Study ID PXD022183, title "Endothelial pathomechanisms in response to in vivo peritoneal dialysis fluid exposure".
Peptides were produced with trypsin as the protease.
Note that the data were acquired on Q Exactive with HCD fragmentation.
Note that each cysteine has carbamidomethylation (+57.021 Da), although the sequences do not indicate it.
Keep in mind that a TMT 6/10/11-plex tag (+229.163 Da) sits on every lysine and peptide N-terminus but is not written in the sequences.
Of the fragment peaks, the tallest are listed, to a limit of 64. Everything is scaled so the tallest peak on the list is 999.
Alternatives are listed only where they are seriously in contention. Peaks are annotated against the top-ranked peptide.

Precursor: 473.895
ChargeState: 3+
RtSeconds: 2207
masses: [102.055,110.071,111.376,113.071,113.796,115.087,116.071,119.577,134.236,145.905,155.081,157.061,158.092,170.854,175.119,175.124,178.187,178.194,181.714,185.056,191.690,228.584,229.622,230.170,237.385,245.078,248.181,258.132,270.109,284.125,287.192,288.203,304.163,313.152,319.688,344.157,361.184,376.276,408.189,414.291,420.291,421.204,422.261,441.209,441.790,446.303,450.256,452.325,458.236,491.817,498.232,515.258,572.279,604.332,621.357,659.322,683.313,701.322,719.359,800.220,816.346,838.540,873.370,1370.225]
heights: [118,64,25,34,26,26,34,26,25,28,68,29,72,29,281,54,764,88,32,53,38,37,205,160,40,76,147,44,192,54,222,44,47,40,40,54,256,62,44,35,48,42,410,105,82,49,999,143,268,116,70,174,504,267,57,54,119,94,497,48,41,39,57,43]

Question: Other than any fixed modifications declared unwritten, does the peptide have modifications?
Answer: No reportable modification.

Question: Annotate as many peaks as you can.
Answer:
  175.119 y1 +R
  304.163 y2 +E
  361.184 y3 +G
  458.236 y4 +P
  229.622 y4 2+
  515.258 y5 +G
  258.132 y5 2+
  572.279 y6 +G
  701.322 y7 +E
  816.346 y8 +D
  873.370 y9 +G
  287.192 b1 +G
  450.256 b2 +Y
  604.332 b4 +PG
  719.359 b5 +D
  158.092 y1-NH3
  344.157 y3-NH3
  441.209 y4-NH3
  498.232 y5-NH3
  683.313 y7-H2O
  422.261 a2
  155.081 internal PG
  245.078 internal DE
  270.109 internal PGD
  284.125 internal PGE
  102.055 immonium E
  230.170 whole tag

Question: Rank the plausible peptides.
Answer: GYPGDEGGPGER (confidence 99%)